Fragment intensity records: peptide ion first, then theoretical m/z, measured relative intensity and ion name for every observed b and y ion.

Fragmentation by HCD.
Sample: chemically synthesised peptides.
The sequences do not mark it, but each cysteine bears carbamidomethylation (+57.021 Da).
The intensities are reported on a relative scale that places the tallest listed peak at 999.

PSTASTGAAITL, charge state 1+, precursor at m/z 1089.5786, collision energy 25
357.177,70 <b4>
444.209,70 <b5>
545.257,60 <b6>
545.329,20 <y6>
602.278,50 <b7>
646.377,50 <y7>
673.315,250 <b8>
733.409,50 <y8>
744.352,729 <b9>
804.446,20 <y9>
857.436,999 <b10>
958.484,390 <b11>

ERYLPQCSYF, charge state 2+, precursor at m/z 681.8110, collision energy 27
166.086,200 <y1>
286.151,40 <b2>
329.150,280 <y2>
394.208,210 <b6(2+)>
416.182,20 <y3>
449.214,70 <b3>
474.224,100 <b7(2+)>
517.740,90 <b8(2+)>
562.298,999 <b4>
576.212,60 <y4>
599.271,40 <b9(2+)>
659.351,40 <b5>
704.271,10 <y5>
787.410,360 <b6>
801.324,430 <y6>
914.408,20 <y7>
947.440,200 <b7>
1034.472,480 <b8>
1197.536,190 <b9>

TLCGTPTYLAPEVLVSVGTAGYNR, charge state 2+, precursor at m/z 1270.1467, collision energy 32
175.119,30 <y1>
215.139,30 <b2>
289.162,30 <y2>
375.170,50 <b3>
432.191,40 <b4>
452.225,10 <y3>
509.247,90 <y4>
533.239,60 <b5>
580.284,60 <y5>
681.331,40 <y6>
731.339,20 <b7>
738.353,270 <y7>
837.421,80 <y8>
894.403,30 <b8>
924.453,330 <y9>
1004.031,10 <y19(2+)>
1007.487,30 <b9>
1023.522,150 <y10>
1078.524,30 <b10>
1136.606,150 <y11>
1235.674,70 <y12>
1364.717,30 <y13>
1461.770,999 <y14>
1516.772,10 <b14>
1532.807,440 <y15>
1645.891,170 <y16>
1808.954,60 <y17>
1910.002,20 <y18>

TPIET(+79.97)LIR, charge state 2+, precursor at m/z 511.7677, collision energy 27
175.119,180 <y1>
199.108,240 <b2>
288.203,80 <y2>
312.192,90 <b3>
401.287,70 <y3>
412.717,110 <y6(2+)>
441.234,60 <b4>
461.244,999 <y7(2+)>
582.301,50 <y4>
711.344,190 <y5>
824.428,310 <y6>
921.481,60 <y7>

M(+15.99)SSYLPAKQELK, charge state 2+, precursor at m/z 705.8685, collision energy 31
147.113,90 <y1>
235.075,290 <b2>
260.197,110 <y2>
322.107,70 <b3>
389.239,30 <y3>
407.245,50 <y7(2+)>
463.787,30 <y8(2+)>
485.170,120 <b4>
517.298,70 <y4>
576.274,30 <b10(2+)>
588.835,60 <y10(2+)>
598.254,60 <b5>
632.351,20 <y11(2+)>
645.393,40 <y5>
716.430,30 <y6>
813.483,999 <y7>
926.567,190 <y8>
1089.630,130 <y9>
1151.540,50 <b10>
1176.662,110 <y10>
1263.694,30 <y11>

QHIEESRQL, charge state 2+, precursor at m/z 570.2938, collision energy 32
132.102,20 <y1>
260.160,20 <y2>
266.125,120 <b2>
379.209,70 <b3>
503.294,230 <y4>
504.746,110 <b8(2+)>
506.265,160 <y8(2+)>
632.336,280 <y5>
761.379,839 <y6>
874.463,999 <y7>

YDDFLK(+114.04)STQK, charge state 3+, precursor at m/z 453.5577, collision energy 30
147.113,270 <y1>
275.171,120 <y2>
279.098,270 <b2>
353.198,110 <y5(2+)>
376.219,180 <y3>
394.124,569 <b3>
409.740,130 <y6(2+)>
463.251,999 <y4>
483.274,80 <y7(2+)>
540.788,20 <y8(2+)>
541.193,170 <b4>
598.301,40 <y9(2+)>
654.277,80 <b5>
705.389,559 <y5>
818.473,240 <y6>
965.541,50 <y7>

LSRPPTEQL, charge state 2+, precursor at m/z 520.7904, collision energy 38
132.102,320 <y1>
201.123,70 <b2>
260.160,80 <y2>
276.169,30 <b5(2+)>
326.692,30 <b6(2+)>
357.224,659 <b3>
391.214,50 <b7(2+)>
454.277,70 <b4>
455.243,20 <b8(2+)>
587.304,30 <y5>
652.378,370 <b6>
684.356,170 <y6>
781.420,999 <b7>
840.457,100 <y7>
909.479,280 <b8>
927.489,240 <y8>